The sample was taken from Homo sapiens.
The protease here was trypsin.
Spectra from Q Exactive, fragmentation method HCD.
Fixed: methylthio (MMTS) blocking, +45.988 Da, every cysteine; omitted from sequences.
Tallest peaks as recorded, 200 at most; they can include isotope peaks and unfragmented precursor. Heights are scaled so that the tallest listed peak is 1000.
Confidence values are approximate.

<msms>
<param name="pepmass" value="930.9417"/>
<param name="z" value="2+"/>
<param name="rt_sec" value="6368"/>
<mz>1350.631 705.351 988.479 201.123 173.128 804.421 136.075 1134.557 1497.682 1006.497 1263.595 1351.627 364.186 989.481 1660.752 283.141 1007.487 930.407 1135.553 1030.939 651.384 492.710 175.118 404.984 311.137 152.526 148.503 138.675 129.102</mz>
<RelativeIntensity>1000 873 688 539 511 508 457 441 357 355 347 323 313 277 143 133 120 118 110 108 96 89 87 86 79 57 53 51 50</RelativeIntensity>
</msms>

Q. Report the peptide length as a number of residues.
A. A total of 15 residues.

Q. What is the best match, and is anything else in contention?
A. TVYFSEQW[+15.9949]VSSLNER (prob. 90%)

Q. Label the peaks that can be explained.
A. 136.075 (immonium Y), 173.128 (a2), 175.118 (y1), 201.123 (b2), 283.141 (int. YF-CO), 311.137 (int. YF), 364.186 (b3), 705.351 (y6), 804.421 (y7), 988.479 (y8-H2O), 989.481 (y8-H2O+i), 1006.497 (y8), 1134.557 (y9), 1135.553 (y9+i), 1263.595 (y10), 1350.631 (y11), 1351.627 (y11+i), 1497.682 (y12), 1660.752 (y13)

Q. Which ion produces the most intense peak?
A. The identity of the m/z 1350.631 peak is y11: the last 11 residues (SEQWVSSLNER), charge 1+.

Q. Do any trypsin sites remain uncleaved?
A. Missed sites: 0.

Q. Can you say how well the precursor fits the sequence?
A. Calculated m/z 930.9418 implies an error of -0.1 ppm.